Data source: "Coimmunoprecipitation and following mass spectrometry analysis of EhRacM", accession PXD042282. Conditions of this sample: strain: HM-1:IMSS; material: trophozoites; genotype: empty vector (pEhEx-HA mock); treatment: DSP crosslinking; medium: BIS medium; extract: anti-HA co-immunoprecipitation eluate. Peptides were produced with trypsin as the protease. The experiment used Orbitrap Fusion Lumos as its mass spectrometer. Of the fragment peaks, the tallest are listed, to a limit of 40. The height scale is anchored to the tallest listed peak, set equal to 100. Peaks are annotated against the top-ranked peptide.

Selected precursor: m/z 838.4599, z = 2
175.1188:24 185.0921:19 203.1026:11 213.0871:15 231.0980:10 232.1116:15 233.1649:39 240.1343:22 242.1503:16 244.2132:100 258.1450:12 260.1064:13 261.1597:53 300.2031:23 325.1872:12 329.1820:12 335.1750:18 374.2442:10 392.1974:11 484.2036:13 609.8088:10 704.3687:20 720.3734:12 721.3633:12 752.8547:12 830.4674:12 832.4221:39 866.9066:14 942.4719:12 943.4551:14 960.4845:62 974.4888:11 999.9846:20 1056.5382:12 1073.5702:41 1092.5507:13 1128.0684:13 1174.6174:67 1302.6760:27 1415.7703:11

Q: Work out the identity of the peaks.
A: [(1174.62, "y10"), (960.48, "y8"), (261.16, "b2"), (1073.57, "y9"), (832.42, "y7"), (233.16, "a2"), (1302.68, "y11"), (175.12, "y1"), (704.37, "y6"), (242.15, "int LQ"), (943.46, "y8-NH3"), (942.47, "y8-H2O"), (1056.54, "y9-NH3"), (1415.77, "y12"), (374.24, "b3")]

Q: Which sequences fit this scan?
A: LFLQTIQQTQQATR
Confidence: 0.99

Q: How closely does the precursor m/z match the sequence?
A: The theoretical value, m/z 838.4599, yields a relative error of 0.0 ppm.

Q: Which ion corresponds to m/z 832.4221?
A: The peak at m/z 832.4221 is the ion y7, which here means the last 7 residues (QTQQATR), charge 1+.